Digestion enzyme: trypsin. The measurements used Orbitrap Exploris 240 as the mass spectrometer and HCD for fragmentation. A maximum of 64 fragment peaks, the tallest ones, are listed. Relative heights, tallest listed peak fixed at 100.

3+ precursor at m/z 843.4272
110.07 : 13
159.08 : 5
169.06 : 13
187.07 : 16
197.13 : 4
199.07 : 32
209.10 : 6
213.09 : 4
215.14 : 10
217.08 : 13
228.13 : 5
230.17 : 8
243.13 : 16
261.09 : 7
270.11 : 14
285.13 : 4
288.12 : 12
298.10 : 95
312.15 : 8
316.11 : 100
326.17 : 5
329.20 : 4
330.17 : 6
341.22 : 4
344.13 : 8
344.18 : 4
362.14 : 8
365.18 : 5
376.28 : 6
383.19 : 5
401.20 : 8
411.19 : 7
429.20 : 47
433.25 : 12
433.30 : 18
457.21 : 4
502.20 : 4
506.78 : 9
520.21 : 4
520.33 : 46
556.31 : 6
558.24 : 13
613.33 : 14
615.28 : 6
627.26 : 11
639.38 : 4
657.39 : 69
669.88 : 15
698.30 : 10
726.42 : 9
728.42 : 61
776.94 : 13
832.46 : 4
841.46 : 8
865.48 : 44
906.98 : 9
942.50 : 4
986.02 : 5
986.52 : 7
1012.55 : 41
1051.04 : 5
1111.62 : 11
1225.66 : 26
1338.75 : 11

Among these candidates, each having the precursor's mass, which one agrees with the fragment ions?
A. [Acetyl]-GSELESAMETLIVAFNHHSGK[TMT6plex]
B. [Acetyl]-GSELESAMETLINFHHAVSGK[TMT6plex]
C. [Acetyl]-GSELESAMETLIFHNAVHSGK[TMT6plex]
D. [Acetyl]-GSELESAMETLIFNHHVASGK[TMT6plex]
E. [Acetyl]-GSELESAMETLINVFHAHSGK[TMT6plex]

E, which is [Acetyl]-GSELESAMETLINVFHAHSGK[TMT6plex].

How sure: 0.99
Ions assigned:
316.11	b3
298.10	b3-H2O
657.39	y4
728.42	y5
429.20	b4
520.33	y3
865.48	y6
1012.55	y7
199.07	int SE-H2O
1225.66	y9
433.30	y2
243.13	int EL
187.07	b2
669.88	y10^2
613.33	y9^2
217.08	int SE
169.06	b2-H2O
558.24	b5
110.07	immonium H
776.94	y12^2
433.25	y6^2
288.12	a3
1111.62	y8
627.26	b6-H2O
1338.75	y10
215.14	int TL
698.30	b7-H2O
726.42	y11^2
906.98	y14^2
506.78	y7^2
841.46	y13^2
362.14	int MET
401.20	a4
230.17	intact tag
344.13	int MET-H2O
312.15	int SEL-H2O
986.52	y16^2 M+1
261.09	int ME
411.19	b4-H2O
330.17	int SEL
556.31	y8^2
376.28	y1
209.10	int HA
228.13	int IN
986.02	y16^2
159.08	a2
326.17	int ETL-H2O
285.13	int FH
942.50	y15^2
639.38	y4-H2O
329.20	y4^2
344.18	int ETL
197.13	int TL-H2O
832.46	y13-H2O^2
341.22	int LIN